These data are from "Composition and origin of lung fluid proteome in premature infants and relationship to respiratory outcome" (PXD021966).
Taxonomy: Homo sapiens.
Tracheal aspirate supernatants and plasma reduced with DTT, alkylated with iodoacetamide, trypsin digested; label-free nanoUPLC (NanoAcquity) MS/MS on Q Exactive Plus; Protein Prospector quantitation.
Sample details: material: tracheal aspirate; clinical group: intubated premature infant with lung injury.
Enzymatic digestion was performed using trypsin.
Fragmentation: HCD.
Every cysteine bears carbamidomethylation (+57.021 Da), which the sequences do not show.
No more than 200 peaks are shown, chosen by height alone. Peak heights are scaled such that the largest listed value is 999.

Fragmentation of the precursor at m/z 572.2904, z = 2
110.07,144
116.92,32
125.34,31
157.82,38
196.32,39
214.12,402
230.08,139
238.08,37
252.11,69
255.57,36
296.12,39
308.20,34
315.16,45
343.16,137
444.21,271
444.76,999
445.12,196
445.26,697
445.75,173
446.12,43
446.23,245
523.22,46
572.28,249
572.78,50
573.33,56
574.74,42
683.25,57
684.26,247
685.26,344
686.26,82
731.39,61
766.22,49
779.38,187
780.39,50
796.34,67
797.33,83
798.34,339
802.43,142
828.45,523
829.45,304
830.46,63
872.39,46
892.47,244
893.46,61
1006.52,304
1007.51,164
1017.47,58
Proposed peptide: HNICTFVPR
ID confidence: secure
Other contenders: none close
Modified residues: only the fixed ones
Molecular formula: C50H78N16O13S
Theoretical neutral mass: 1142.5655 Da
Error: +0.7 ppm
Explained intensity: 19%
Source protein: Myeloblastin (PRTN3, P24158)
Protein's organism: Homo sapiens
Neutral mass: 1142.566 Da
Cleavage: one end was not made by the enzyme
Order taken from the database: C4-V7, P8-R9
Annotated peaks: 110.07 immonium H | 252.11 b2 | 572.28 parent 2+ | 572.78 parent 2+ isotope | 779.38 y6 | 780.39 y6 isotope | 872.39 b7 | 892.47 y7 | 1006.52 y8 | 1007.51 y8 isotope